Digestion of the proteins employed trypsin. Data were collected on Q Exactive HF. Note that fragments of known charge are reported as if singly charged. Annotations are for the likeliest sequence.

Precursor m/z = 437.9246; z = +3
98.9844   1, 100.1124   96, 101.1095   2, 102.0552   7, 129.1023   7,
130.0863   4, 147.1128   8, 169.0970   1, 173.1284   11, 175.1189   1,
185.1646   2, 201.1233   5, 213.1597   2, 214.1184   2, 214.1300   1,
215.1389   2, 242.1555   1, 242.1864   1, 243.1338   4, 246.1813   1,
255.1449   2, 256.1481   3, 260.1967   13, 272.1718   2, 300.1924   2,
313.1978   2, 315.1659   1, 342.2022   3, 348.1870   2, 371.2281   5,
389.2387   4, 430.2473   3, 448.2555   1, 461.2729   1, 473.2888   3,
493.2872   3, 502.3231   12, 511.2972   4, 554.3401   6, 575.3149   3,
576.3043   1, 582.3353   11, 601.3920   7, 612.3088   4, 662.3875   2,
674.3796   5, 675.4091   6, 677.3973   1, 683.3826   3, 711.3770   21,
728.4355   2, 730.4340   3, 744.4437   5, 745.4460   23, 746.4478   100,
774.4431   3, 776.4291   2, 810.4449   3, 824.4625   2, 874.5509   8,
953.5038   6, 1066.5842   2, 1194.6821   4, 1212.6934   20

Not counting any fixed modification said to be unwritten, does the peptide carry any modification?
None.

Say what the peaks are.
y1 +K 147.1128
y2 +L 260.1967
y3 +E 389.2387
y4 +L 502.3231
y5 +V 601.3920
y6 +E 730.4340
y11 1212.6934
b3 +VGR 313.1978
b5 +PT 511.2972
b6 +A 582.3353
b7 +E 711.3770
b8 +V 810.4449
y1-NH3 130.0863
y2-H2O 242.1864
y3-H2O 371.2281
y11-H2O 1194.6821
b5-H2O 493.2872
a2 129.1023
a6 554.3401
a7 683.3826
int(EVL) 342.2022
immonium E 102.0552

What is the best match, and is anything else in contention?
VGRPTAEVLELK (almost certain, 99%)

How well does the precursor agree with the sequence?
-2.9 ppm, based on a calculated m/z of 437.9259.